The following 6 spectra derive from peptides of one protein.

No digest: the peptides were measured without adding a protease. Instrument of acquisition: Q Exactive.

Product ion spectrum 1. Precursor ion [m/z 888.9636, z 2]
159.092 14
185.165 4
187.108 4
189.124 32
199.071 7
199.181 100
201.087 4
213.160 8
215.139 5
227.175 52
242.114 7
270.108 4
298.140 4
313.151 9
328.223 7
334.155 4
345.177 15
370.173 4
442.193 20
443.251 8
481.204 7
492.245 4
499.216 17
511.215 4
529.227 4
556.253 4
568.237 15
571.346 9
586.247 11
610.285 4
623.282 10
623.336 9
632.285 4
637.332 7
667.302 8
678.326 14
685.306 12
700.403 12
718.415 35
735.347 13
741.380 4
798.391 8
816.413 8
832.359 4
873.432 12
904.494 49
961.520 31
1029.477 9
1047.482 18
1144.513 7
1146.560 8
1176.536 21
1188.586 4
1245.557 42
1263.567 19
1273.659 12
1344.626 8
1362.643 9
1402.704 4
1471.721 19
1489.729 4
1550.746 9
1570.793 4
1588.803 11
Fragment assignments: 189.12 y2 | 816.41 y9 | 873.43 y10 | 1550.75 y15 | 227.18 b2 | 328.22 b3 | 443.25 b4 | 571.35 b5 | 718.42 b6 | 904.49 b7 | 961.52 b8 | 1273.66 b12 | 637.33 b12^2+ | 1402.70 b13 | 1489.73 b14 | 1588.80 b15 | 700.40 b6-H2O | 1471.72 b14-H2O | 1570.79 b15-H2O | 199.18 a2 | 185.17 internal VI-CO | 187.11 internal SV | 201.09 internal AE | 213.16 internal VI | 215.14 internal IT | 242.11 internal GPS | 313.15 internal PSGA | 334.16 internal FW | 345.18 internal TDK | 442.19 internal PSGAE | 492.25 internal TDKF | 529.23 internal PSGAES | 159.09 W immonium
Candidate: LITDKFWGPSGAESVIG
Conf.: 99%

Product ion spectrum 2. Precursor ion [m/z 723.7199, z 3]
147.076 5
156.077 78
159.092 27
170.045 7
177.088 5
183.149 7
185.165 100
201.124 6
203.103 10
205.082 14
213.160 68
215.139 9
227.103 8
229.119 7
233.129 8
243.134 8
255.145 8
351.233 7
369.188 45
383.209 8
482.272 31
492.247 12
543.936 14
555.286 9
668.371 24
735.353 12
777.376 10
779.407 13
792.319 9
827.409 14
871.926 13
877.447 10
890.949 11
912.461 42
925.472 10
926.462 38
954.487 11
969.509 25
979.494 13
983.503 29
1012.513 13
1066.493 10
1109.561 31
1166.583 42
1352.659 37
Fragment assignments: 156.08 y1 | 255.15 y2 | 369.19 y4 | 482.27 y5 | 668.37 y7 | 925.47 y10 | 1012.51 y11 | 1109.56 y12 | 555.29 y12^2+ | 1166.58 y13 | 1352.66 y14 | 871.93 y17^2+ | 213.16 b2 | 779.41 y8-H2O | 185.17 a2 | 215.14 internal IT | 492.25 internal TDKF | 159.09 W immonium
Candidate: VLITDKFWGPSGAESVIGGVH
Conf.: 99%

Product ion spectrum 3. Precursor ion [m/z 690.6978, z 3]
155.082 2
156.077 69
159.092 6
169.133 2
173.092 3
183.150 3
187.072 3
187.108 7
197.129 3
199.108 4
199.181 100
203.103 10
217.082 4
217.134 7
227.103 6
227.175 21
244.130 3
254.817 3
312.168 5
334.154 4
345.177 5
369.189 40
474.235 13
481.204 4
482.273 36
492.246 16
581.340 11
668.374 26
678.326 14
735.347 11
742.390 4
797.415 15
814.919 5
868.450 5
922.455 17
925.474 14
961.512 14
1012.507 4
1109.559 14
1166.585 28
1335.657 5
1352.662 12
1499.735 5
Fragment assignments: 156.08 y1 | 312.17 y3 | 369.19 y4 | 482.27 y5 | 581.34 y6 | 668.37 y7 | 797.42 y8 | 868.45 y9 | 925.47 y10 | 1012.51 y11 | 1109.56 y12 | 1166.59 y13 | 1352.66 y14 | 1499.74 y15 | 922.46 y18^2+ | 227.18 b2 | 961.51 b8 | 199.18 a2 | 155.08 internal GP | 187.11 internal SV | 217.08 internal TD | 244.13 internal DK | 334.15 internal FW | 345.18 internal TDK | 492.25 internal TDKF | 159.09 W immonium
Candidate: LITDKFWGPSGAESVIGGVH
Conf.: 90%

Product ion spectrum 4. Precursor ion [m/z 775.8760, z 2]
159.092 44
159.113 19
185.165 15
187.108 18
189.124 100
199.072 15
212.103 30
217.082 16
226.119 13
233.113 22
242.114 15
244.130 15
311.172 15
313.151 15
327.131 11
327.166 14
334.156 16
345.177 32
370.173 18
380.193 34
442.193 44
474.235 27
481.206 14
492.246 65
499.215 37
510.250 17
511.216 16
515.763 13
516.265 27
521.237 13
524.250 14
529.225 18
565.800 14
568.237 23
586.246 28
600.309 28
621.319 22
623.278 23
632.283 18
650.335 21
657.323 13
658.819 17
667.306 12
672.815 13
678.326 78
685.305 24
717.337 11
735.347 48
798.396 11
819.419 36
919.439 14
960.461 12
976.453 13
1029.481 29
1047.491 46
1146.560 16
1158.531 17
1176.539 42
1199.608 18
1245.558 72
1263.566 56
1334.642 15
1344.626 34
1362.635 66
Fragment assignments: 189.12 y2 | 217.08 b2 | 345.18 b3 | 492.25 b4 | 678.33 b5 | 735.35 b6 | 919.44 b8 | 976.45 b9 | 1047.49 b10 | 524.25 b10^2+ | 1176.54 b11 | 1263.57 b12 | 632.28 b12^2+ | 1362.64 b13 | 798.40 y9-H2O | 199.07 b2-H2O | 327.17 b3-H2O | 474.24 b4-H2O | 717.34 b6-H2O | 1029.48 b10-H2O | 1158.53 b11-H2O | 1245.56 b12-H2O | 623.28 b12-H2O^2+ | 1344.63 b13-H2O | 672.82 b13-H2O^2+ | 650.34 a5 | 1334.64 a13 | 159.11 internal SV-CO | 187.11 internal SV | 242.11 internal GPS | 244.13 internal DK | 313.15 internal PSGA | 334.16 internal FW | 442.19 internal PSGAE | 529.23 internal PSGAES | 159.09 W immonium
Candidate: TDKFWGPSGAESVIG
Conf.: 99%

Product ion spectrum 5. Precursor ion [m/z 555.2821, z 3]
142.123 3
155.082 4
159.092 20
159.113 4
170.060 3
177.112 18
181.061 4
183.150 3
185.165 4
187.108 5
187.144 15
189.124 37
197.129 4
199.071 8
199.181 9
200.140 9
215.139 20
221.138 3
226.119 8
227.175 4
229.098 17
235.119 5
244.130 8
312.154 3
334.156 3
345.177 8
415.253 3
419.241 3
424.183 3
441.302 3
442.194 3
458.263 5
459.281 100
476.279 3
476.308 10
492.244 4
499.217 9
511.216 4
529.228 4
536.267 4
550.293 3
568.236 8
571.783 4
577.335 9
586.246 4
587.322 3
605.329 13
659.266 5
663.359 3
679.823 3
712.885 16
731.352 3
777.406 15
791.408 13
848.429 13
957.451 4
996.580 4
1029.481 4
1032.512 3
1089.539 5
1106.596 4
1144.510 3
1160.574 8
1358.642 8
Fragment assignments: 189.12 y2 | 215.14 b2 | 458.26 b4 | 605.33 b5 | 791.41 b6 | 848.43 b7 | 1032.51 b9 | 1089.54 b10 | 1160.57 b11 | 197.13 b2-H2O | 312.15 b3-H2O | 587.32 b5-H2O | 536.27 b10-H2O^2+ | 571.78 b11-H2O^2+ | 1358.64 b13-H2O | 679.82 b13-H2O^2+ | 187.14 a2 | 577.34 a5 | 345.18 internal TDK | 442.19 internal PSGAE | 492.24 internal TDKF | 529.23 internal PSGAES | 159.09 W immonium
Candidate: ITDKFWGPSGAESVIG
Conf.: 99%

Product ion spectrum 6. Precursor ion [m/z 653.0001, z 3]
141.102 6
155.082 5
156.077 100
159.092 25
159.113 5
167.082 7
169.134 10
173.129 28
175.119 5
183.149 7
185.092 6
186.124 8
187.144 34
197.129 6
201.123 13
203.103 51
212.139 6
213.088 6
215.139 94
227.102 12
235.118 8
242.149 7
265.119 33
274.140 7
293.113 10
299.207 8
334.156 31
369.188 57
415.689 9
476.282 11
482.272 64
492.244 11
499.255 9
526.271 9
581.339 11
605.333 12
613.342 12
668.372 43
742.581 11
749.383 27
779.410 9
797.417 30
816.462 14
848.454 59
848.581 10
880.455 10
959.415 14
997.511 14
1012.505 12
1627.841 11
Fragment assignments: 156.08 y1 | 369.19 y4 | 482.27 y5 | 581.34 y6 | 668.37 y7 | 797.42 y8 | 1012.51 y11 | 215.14 b2 | 605.33 b5 | 779.41 y8-H2O | 197.13 b2-H2O | 187.14 a2 | 155.08 internal GP | 167.08 internal PS-H2O | 185.09 internal PS | 334.16 internal FW | 492.24 internal TDKF | 159.09 W immonium
Candidate: ITDKFWGPSGAESVIGGVH
Conf.: 99%

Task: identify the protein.
Glypican-1 (Gpc1, Q9QZF2, Mus musculus).

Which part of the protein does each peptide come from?
VLITDKFWGPSGAESVIGGVH (297-317), LITDKFWGPSGAESVIG (298-314), LITDKFWGPSGAESVIGGVH (298-317), ITDKFWGPSGAESVIG (299-314), ITDKFWGPSGAESVIGGVH (299-317), TDKFWGPSGAESVIG (300-314).

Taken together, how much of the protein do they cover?
Of the 557 residues in the protein, the peptides cover 21, or 4%.